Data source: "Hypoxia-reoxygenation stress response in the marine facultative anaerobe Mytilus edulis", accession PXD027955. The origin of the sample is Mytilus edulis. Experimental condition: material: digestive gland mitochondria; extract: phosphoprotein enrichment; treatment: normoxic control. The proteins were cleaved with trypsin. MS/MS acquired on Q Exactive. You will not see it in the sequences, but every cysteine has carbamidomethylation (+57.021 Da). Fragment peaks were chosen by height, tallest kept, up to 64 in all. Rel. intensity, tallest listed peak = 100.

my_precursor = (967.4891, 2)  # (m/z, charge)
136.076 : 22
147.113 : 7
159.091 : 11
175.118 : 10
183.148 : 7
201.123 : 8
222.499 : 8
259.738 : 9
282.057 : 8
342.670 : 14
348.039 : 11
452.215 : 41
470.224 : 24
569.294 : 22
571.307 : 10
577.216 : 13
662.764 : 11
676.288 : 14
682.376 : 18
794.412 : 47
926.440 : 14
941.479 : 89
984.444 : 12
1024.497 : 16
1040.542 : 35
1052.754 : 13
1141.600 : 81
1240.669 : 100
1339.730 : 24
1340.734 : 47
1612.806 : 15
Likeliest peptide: SSFSGEVVTVFGSTGFLGR
Match confidence: 0.90
Modifications: none
Molecular formula: C87H132N22O28
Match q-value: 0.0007
Protein match: NADH dehydrogenase [ubiquinone] 1 alpha subcomplex subunit 9, mitochondrial (MEDL_16880, A0A8S3R5Y8)
Organism: Mytilus edulis
Stretches of unproven order: S1-F3, S4-E6, G12-G18
Ions assigned: {"1240.669": "y12", "941.479": "y9", "1141.600": "y11", "794.412": "y8", "1040.542": "y10", "1339.730": "y13", "1612.806": "y16", "676.288": "b7-H2O", "577.216": "b6-H2O", "571.307": "y11++", "175.118": "y1", "201.123": "int VT"}